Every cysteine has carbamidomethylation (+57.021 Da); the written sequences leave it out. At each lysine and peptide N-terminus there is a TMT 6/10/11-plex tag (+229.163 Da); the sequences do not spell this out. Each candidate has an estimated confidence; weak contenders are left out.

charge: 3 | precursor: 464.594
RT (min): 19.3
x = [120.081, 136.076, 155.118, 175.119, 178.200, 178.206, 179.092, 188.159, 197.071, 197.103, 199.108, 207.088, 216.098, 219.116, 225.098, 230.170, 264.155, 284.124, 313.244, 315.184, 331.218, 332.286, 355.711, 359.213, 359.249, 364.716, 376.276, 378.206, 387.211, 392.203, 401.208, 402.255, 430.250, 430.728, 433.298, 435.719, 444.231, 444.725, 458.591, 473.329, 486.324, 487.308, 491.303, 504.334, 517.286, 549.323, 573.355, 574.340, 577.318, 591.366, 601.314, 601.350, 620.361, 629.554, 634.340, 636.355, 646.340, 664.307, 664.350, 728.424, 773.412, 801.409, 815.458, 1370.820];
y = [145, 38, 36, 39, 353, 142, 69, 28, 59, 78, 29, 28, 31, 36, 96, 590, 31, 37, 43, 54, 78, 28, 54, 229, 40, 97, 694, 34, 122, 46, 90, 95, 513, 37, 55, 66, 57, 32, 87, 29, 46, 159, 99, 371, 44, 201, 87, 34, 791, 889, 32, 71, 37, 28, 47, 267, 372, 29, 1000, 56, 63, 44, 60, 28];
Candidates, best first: {"EAFSHSQK": "99%"}
Modifications: only the fixed ones
Formula: C56[13C]8H100N14[15N]2O18
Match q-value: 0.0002
Protein match: Trafficking protein particle complex 8 (Trappc8, A0A286YCX6)
Protein's organism: Mus musculus
Interpreted peaks: 664.350 [b4] | 591.366 [y3] | 577.318 [b3] | 376.276 [y1] | 230.170 [whole tag] | 430.250 [b2] | 646.340 [b4-18] | 504.334 [y2] | 636.355 [a4] | 359.213 [b1] | 549.323 [a3] | 487.308 [y2-17] | 120.081 [immonium F] | 364.716 [y4^2+] | 225.098 [internal SH] | 402.255 [a2] | 401.208 [b5^2+] | 573.355 [y3-18] | 458.591 [precursor-18^3+] | 197.103 [internal SH-28] | 331.218 [a1] | 435.719 [b6-18^2+] | 773.412 [a5] | 815.458 [y5] | 728.424 [y4] | 355.711 [y4-18^2+] | 392.203 [b5-18^2+] | 486.324 [y2-18] | 801.409 [b5] | 517.286 [y7^2+] | 359.249 [y1-17] | 574.340 [y3-17] | 444.725 [b6^2+] | 216.098 [internal SQ] | 207.088 [internal SH-18]

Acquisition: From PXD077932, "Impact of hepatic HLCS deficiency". The origin of the sample is Mus musculus. The sample: run type: fraction series; material: liver; genotype: Hlcs floxed; time: 24 h fasted; tmt mix: eGFP-injected control and iCre-injected Hlcs liver knockout; fraction: 2. Proteolysis: trypsin. These are HCD spectra acquired on Orbitrap Fusion Lumos.